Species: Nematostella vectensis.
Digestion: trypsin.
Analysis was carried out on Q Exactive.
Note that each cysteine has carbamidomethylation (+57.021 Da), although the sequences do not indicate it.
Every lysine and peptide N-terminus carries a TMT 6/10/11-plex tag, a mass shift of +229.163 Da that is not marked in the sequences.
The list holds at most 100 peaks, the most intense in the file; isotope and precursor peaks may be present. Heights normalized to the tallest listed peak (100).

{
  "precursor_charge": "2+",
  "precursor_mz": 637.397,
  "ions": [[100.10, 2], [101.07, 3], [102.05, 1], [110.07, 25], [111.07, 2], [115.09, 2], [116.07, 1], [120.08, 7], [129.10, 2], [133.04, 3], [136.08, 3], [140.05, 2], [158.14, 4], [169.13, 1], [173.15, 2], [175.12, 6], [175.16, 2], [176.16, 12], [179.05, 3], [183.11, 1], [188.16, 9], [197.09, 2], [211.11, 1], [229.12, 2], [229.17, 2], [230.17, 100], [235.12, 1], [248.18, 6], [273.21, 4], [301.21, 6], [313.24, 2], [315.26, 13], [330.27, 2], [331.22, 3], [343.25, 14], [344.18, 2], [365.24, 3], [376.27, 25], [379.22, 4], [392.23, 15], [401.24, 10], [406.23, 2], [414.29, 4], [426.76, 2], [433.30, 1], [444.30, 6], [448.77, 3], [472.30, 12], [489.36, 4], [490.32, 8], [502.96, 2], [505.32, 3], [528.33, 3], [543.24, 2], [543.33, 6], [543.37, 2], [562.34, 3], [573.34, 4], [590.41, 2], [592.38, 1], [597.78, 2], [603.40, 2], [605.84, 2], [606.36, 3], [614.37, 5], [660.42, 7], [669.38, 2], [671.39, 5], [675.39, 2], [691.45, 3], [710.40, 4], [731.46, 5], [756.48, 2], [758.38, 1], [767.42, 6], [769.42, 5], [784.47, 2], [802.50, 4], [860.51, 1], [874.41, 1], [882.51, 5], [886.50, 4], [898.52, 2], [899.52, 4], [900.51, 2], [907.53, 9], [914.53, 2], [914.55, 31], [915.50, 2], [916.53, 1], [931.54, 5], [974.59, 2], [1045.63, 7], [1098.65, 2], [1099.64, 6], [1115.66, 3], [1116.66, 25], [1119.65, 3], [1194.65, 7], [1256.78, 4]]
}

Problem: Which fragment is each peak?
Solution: y1 +K 376.27, y2 +N 490.32, y3 +L 603.40, y4 +G 660.42, y5 +A 731.46, y6 +A 802.50, y7 +E 931.54, b1 +I 343.25, b2 +E 472.30, b3 +A 543.33, b4 +A 614.37, b5 +G 671.39, b6 +L 784.47, b7 +N 898.52, a1 315.26, a2 444.30, imm E 102.05, cleaved tag 230.17

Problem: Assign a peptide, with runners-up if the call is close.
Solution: IEAAGLNK
Posterior probability: 99%

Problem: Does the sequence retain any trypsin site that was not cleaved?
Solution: There are none.

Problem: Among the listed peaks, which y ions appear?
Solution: y1, y2, y3, y4, y5, y6 and y7.

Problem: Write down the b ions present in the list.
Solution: b1, b2, b3, b4, b5, b6 and b7.

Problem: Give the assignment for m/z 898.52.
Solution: Identity of m/z 898.52: b7 - the first 7 residues (IEAAGLN), charge 1+.